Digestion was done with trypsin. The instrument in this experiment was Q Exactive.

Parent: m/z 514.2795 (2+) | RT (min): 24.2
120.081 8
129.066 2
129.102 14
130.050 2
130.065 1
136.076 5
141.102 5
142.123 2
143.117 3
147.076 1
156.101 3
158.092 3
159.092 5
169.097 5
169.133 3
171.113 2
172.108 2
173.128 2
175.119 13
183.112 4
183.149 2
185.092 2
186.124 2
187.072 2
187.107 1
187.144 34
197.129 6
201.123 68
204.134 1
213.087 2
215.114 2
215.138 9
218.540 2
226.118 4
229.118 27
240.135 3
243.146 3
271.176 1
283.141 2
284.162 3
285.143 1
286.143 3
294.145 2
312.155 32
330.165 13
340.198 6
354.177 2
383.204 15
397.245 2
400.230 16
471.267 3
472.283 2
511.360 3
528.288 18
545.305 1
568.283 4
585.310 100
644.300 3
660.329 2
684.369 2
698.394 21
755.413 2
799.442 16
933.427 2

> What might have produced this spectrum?
- DITIGGAPAGR | secure

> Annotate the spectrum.
m/z 175.119: y1 +R
m/z 400.230: y4 +PAG
m/z 471.267: y5 +A
m/z 528.288: y6 +G
m/z 585.310: y7 +G
m/z 698.394: y8 +I
m/z 799.442: y9 +T
m/z 229.118: b2 +DI
m/z 330.165: b3 +T
m/z 158.092: y1-NH3
m/z 215.114: y2-NH3
m/z 383.204: y4-NH3
m/z 568.283: y7-NH3
m/z 312.155: b3-H2O
m/z 201.123: a2
m/z 129.066: int. GA
m/z 141.102: int. AP-CO
m/z 143.117: int. IG-CO
m/z 169.097: int. AP
m/z 171.113: int. IG
m/z 187.144: int. IT-CO
m/z 197.129: int. IT-H2O
m/z 215.138: int. IT
m/z 226.118: int. GAP
m/z 240.135: int. APA
m/z 283.141: int. GGAP

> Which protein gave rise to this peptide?
Peptidyl-prolyl cis-trans isomerase (AA0117_g1299, A0A177DYN7, Alternaria alternata), residues 9 to 19.

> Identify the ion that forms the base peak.
Peak at m/z 585.310, assigned y7: the last 7 residues (GGAPAGR), charge 1+.